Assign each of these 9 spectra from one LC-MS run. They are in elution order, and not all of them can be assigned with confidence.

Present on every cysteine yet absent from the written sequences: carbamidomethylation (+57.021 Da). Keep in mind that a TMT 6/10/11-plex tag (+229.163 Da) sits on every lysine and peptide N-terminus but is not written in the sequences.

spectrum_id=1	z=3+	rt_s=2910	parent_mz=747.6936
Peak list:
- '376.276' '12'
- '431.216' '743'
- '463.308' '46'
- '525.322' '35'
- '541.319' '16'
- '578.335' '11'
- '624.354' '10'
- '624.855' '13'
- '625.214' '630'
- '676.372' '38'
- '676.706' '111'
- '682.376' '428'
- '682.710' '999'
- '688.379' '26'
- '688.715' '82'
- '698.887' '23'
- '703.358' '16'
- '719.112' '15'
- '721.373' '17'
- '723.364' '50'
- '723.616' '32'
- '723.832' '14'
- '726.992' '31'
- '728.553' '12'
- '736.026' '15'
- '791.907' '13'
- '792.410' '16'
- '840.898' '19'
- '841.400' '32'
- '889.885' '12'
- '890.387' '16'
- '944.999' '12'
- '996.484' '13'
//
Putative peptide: EIS(ph)QEES(ph)NKDSK
Match confidence: 90%
Close rivals: none found
Assignments:
y1 376.276
y2 463.308
y5^2 525.322
b3-H3PO4 541.319
y3 578.335
y7-H3PO4^2 624.354
y7-H3PO4^2 M+1 624.855
b10-H3PO4^2 840.898
b10-H3PO4^2 M+1 841.400
b10^2 889.885
b10^2 M+1 890.387

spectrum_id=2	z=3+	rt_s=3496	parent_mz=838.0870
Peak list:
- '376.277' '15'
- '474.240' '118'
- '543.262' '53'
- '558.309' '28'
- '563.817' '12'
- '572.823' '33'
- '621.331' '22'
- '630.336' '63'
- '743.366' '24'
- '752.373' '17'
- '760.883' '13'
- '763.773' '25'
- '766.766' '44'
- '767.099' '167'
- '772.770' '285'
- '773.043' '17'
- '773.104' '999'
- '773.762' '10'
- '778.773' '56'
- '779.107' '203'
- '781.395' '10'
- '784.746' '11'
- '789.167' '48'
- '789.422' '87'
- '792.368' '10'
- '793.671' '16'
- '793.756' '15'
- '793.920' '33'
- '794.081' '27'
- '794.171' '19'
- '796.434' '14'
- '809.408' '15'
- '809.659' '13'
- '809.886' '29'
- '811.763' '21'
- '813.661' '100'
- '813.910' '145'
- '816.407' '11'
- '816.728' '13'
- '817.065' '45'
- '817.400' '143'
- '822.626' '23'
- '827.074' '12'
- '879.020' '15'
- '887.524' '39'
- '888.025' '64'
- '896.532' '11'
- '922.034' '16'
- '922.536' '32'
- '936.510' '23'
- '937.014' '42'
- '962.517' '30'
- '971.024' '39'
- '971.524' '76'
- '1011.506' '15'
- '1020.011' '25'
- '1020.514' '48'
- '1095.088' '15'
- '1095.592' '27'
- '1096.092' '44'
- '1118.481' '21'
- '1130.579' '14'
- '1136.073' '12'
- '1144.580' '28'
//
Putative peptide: EDS(ph)PNTRFNES(ph)IKK
Match confidence: 85%
Close rivals: something else [15%]
Assignments:
y1 376.277
b2 474.240
b3-H3PO4 543.262
y11-H3PO4^2 887.524
y11-H3PO4^2 M+1 888.025
y11^2 936.510
y11^2 M+1 937.014
y12-H3PO4^2 971.024
y12-H3PO4^2 M+1 971.524
b7-H3PO4 1011.506
y12^2 1020.011
y12^2 M+1 1020.514

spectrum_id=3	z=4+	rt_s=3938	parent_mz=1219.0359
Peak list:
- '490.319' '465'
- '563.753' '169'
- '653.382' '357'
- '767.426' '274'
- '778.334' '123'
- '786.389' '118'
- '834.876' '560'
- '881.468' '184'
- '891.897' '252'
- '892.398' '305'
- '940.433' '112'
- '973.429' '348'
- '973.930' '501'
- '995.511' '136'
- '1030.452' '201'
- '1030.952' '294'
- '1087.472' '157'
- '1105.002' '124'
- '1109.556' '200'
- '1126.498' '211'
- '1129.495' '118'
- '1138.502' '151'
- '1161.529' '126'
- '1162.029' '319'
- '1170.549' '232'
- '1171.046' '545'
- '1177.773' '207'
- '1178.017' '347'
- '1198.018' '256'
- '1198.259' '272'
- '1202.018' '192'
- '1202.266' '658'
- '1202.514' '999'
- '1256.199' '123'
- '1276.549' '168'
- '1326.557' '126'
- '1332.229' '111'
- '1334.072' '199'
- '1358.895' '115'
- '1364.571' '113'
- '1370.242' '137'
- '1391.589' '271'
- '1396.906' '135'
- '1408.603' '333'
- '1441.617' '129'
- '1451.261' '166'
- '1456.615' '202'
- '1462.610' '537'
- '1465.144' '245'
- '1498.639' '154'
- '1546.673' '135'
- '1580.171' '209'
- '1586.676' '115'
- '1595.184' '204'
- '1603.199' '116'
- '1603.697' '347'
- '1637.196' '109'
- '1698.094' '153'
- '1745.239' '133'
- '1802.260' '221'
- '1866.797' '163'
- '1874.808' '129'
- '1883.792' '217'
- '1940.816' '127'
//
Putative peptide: RETS(ph)DDISNNNINYNNTNYNNTNYNNTNYNNNNYNK
Match confidence: 60%
Close rivals: RET(ph)SDDISNNNINYNNTNYNNTNYNNTNYNNNNYNK [15%]; RETSDDIS(ph)NNNINYNNTNYNNTNYNNTNYNNNNYNK [15%]
Too few site-determining ions to place the modification firmly.
Assignments under the best match:
y2 490.319
b7^2 563.753
y3 653.382
y4 767.426
b11^2 778.334
b12^2 834.876
y5 881.468
b13^2 891.897
b13^2 M+1 892.398
b14^2 973.429
b14^2 M+1 973.930
y6 995.511
b15^2 1030.452
b15^2 M+1 1030.952
b16^2 1087.472
y7 1109.556
b7 1126.498
y17^2 1161.529
y17^2 M+1 1162.029
b19^2 1276.549
b10 1441.617
y24^2 1603.199
y24^2 M+1 1603.697

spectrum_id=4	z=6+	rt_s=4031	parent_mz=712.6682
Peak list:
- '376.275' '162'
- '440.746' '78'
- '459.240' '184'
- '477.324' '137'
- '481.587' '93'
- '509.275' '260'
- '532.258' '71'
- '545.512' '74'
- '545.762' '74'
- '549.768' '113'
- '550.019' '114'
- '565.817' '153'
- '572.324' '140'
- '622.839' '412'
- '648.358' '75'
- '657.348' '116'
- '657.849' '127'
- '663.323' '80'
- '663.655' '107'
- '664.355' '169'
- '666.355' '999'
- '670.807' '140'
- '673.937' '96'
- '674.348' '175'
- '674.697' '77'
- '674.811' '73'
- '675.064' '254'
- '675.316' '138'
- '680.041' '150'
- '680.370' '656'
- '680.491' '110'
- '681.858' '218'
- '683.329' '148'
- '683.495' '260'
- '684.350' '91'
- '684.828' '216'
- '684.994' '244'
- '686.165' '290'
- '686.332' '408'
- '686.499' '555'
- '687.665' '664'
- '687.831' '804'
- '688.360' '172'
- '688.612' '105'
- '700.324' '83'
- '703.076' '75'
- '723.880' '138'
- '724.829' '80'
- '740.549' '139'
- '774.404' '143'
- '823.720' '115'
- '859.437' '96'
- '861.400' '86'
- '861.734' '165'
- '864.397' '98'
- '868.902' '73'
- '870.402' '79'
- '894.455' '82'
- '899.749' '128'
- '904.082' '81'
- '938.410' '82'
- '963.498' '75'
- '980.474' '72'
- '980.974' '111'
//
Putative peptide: NDIIYDRNNVTTS(ph)MEAHNADNNQSNIHHEHTK
Match confidence: 60%
Close rivals: NDIIYDRNNVTTSMEAHNADNNQS(ph)NIHHEHTK [25%]; NDIIYDRNNVTT(ph)SMEAHNADNNQSNIHHEHTK [10%]
Too few site-determining ions to place the modification firmly.
Assignments under the best match:
y1 376.275
y5^2 440.746
b2 459.240
y2 477.324
y6^2 509.275
y7^2 565.817
b3 572.324
y8^2 622.839
y9-H2O^2 657.348
y9-H2O^2 M+1 657.849
y15^3 663.323
y15^3 M+1 663.655
y9^2 666.355
b9^2 674.348
b10^2 723.880
b11^2 774.404
b13-H3PO4^2 859.437
b6 963.498

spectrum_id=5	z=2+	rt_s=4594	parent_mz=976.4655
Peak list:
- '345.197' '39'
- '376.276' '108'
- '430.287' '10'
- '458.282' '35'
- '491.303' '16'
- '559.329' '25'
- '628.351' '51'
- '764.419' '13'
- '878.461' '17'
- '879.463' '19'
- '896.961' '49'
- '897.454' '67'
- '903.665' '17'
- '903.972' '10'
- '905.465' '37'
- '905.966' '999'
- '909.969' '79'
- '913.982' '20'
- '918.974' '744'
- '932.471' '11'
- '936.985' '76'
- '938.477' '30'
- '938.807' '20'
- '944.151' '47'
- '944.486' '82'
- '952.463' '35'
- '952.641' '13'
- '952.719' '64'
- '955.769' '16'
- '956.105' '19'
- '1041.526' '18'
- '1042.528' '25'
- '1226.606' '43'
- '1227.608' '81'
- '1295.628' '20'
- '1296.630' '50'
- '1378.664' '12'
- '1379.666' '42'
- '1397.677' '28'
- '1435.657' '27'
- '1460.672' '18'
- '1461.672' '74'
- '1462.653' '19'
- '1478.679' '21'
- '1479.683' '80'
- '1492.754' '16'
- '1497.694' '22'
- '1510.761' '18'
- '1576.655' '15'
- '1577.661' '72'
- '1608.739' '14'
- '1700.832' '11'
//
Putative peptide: DITS(ph)GQYNCIDK
Match confidence: 90%
Close rivals: none found
Assignments:
b1 345.197
y1 376.276
a2 430.287
b2 458.282
y2 491.303
b3 559.329
b4-H3PO4 628.351
y4 764.419
y5 878.461
y5 M+1 879.463
y6 1041.526
y8 1226.606
y9-H3PO4 1295.628
b11-H3PO4 1478.679
b11 1576.655

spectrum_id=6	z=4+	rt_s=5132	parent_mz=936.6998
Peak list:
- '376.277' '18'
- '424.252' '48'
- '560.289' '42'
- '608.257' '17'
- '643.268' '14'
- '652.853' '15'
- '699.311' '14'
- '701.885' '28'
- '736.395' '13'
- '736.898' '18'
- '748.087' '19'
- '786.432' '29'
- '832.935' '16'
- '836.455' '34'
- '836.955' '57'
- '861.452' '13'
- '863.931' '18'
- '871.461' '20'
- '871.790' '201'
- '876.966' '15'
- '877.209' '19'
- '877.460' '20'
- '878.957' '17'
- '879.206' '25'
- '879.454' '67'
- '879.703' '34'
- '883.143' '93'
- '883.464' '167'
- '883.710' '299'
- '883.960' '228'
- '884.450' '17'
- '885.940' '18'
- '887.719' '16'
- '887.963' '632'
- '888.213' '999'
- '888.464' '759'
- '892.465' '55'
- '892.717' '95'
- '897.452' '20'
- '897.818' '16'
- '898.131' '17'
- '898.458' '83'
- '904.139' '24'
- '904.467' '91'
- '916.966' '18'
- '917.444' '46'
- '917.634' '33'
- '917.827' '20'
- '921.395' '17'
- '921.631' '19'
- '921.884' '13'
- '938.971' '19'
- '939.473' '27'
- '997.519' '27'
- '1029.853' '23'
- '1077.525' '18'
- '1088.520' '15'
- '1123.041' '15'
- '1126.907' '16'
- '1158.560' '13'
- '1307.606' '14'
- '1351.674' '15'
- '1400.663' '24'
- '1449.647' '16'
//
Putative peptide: TNDNFDEIEKET(ph)TVS(ph)VNINDSNNRK
Match confidence: 85%
Close rivals: something else [15%]
Assignments:
y1 376.277
y5^2 424.252
b3 560.289
y10^2 701.885
y11-H3PO4^2 736.395
y11-H3PO4^2 M+1 736.898
b10^2 832.935
y13-H3PO4^2 836.455
y13-H3PO4^2 M+1 836.955
b11^2 897.452
b12-H3PO4^2 938.971
b12-H3PO4^2 M+1 939.473
b9 1307.606

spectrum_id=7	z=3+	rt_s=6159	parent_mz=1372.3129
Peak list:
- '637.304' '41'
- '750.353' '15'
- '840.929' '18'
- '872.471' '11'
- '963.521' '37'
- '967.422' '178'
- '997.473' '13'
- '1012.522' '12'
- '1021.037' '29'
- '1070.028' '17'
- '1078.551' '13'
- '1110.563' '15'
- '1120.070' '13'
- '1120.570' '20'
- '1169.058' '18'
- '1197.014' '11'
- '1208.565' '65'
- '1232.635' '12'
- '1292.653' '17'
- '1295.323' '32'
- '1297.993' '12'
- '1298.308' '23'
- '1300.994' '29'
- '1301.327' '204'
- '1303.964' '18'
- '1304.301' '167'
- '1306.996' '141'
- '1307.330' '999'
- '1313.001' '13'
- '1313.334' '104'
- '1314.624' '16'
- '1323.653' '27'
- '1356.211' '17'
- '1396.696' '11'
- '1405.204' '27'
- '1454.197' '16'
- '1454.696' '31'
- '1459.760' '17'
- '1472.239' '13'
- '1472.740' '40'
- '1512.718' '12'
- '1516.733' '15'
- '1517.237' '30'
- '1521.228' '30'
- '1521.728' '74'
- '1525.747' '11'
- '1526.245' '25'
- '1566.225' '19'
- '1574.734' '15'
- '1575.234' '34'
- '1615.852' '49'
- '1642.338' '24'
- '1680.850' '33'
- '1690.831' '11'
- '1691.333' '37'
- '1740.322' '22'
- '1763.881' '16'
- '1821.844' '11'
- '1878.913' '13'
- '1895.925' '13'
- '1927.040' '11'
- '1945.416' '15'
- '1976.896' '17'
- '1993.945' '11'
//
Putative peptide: YEDTINQDKDT(ph)DDIS(ph)FKEFEQSNEK
Match confidence: 90%
Close rivals: none found
Assignments:
b3 637.304
b10^2 840.929
y10^2 872.471
y12-H3PO4^2 963.521
b13-H3PO4^2 997.473
y12^2 1012.522
y13-H3PO4^2 1021.037
y13^2 1070.028
y14-H3PO4^2 1078.551
y7 1110.563
y15-H3PO4^2 1169.058
b8 1208.565
y17-H3PO4^2 1405.204
y17^2 1454.197
y17^2 M+1 1454.696
b10 1680.850
y22-H3PO4^2 1690.831
y22-H3PO4^2 M+1 1691.333
b11-H3PO4 1763.881
b12-H3PO4 1878.913
b12 1976.896
b13-H3PO4 1993.945

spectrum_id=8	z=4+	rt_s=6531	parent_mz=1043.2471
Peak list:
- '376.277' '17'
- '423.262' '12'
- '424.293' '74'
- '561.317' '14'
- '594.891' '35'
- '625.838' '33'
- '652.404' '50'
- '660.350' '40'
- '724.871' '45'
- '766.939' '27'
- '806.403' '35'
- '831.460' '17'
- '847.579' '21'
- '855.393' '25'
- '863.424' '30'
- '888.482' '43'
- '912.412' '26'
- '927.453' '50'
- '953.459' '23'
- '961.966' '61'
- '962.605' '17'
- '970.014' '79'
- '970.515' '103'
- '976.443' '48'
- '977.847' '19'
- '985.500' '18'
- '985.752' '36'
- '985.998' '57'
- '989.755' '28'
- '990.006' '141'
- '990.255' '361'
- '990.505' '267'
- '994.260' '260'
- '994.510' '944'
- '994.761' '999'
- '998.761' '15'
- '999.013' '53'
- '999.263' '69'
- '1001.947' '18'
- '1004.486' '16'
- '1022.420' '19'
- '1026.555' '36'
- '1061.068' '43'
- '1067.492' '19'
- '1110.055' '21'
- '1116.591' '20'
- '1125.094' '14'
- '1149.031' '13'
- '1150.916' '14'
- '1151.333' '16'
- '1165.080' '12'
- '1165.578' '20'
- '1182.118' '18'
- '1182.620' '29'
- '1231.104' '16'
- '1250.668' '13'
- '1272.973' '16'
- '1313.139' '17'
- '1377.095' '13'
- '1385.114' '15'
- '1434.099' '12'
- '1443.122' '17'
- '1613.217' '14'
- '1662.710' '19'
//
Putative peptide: EKEFEES(ph)EYNQS(ph)IYNENDDIIDNKK
Match confidence: 99%
Close rivals: none found
Assignments:
y1 376.277
b3^2 423.262
y3^2 424.293
b5^2 561.317
y6^2 594.891
b6^2 625.838
y7^2 652.404
b7-H3PO4^2 660.350
b8-H3PO4^2 724.871
y9^2 766.939
b9-H3PO4^2 806.403
y10^2 831.460
y3 847.579
b9^2 855.393
b10-H3PO4^2 863.424
y11^2 888.482
b10^2 912.412
b11-H3PO4^2 927.453
y4 962.605
y12^2 970.014
y12^2 M+1 970.515
b11^2 976.443
y13^2 1026.555
y14-H3PO4^2 1061.068
b13-H3PO4^2 1067.492
y14^2 1110.055
y15-H3PO4^2 1125.094
b14-H3PO4^2 1149.031
y15-H2O^2 1165.080
y15-NH3^2 1165.578
y16-H3PO4^2 1182.118
y16-H3PO4^2 M+1 1182.620
y16^2 1231.104
b6 1250.668
b18-H3PO4^2 1385.114
b18^2 1434.099
b22-H3PO4^2 1613.217

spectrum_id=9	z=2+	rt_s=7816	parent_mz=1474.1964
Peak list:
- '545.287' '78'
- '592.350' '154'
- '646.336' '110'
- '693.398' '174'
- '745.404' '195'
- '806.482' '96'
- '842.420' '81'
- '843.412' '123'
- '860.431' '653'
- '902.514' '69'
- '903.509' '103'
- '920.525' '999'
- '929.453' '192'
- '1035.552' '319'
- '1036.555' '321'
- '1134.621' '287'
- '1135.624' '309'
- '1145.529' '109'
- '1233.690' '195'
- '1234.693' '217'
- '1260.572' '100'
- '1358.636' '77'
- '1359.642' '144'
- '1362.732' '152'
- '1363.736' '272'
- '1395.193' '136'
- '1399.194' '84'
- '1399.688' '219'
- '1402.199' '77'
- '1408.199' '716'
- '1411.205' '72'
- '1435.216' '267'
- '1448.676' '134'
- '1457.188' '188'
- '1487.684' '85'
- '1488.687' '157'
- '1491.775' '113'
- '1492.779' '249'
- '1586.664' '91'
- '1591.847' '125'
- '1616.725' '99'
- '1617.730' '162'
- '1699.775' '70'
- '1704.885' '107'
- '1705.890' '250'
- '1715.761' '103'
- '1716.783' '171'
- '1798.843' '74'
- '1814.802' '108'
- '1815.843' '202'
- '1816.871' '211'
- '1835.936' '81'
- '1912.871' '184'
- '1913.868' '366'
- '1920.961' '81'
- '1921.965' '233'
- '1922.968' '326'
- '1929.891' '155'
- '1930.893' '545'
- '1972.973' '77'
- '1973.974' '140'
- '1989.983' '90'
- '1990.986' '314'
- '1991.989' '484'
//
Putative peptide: NSNTVDS(ph)SENVEEVVDNLTSEK
Match confidence: 90%
Close rivals: NSNTVDSS(ph)ENVEEVVDNLTSEK [5%]
Too few site-determining ions to place the modification firmly.
Assignments under the best match:
b3 545.287
y3 592.350
b4 646.336
y4 693.398
b5 745.404
y5 806.482
b6-H2O 842.420
b6-NH3 843.412
b6 860.431
y6-H2O 902.514
y6 920.525
b7-H3PO4 929.453
y7 1035.552
y7 M+1 1036.555
y8 1134.621
y8 M+1 1135.624
b9-H3PO4 1145.529
y9 1233.690
y9 M+1 1234.693
b11-H3PO4 1358.636
y10 1362.732
b12-H3PO4 1487.684
y11 1491.775
b13-H3PO4 1616.725
b13-H3PO4 M+1 1617.730
y13 1704.885
y15 1920.961
b16-H3PO4 1929.891
y16-H3PO4 1989.983

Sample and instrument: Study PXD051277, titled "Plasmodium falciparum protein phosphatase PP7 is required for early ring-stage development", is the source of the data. This sample is of Plasmodium falciparum 3D7 origin. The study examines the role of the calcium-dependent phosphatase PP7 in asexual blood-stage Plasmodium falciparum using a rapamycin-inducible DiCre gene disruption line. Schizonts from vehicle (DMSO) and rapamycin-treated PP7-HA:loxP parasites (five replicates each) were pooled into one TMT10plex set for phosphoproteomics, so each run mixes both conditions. Saponin-lysed schizont pellets, urea lysis, LysC/trypsin digestion, TMT10plex labelling and pooling, SMOAC (TiO2 then Fe-NTA) phosphopeptide enrichment, basic reversed-phase fractionation; Orbitrap Eclipse with HCD MS2 or SPS-MS3 acquisition. Sample conditions: strain: 3D7 DiCre PP7-HA:loxP; material: schizonts (saponin-lysed parasite pellet); medium: RPMI 1640 with Albumax II in human erythrocytes; extract: SMOAC phosphopeptide enrichment, basic reversed-phase fractionation; tmt channels: vehicle (DMSO) vs rapamycin-induced PP7 disruption, 5 each; fraction: fraction 4. Digestion was done with trypsin. Acquisition details: instrument Orbitrap Eclipse, fragmentation CID.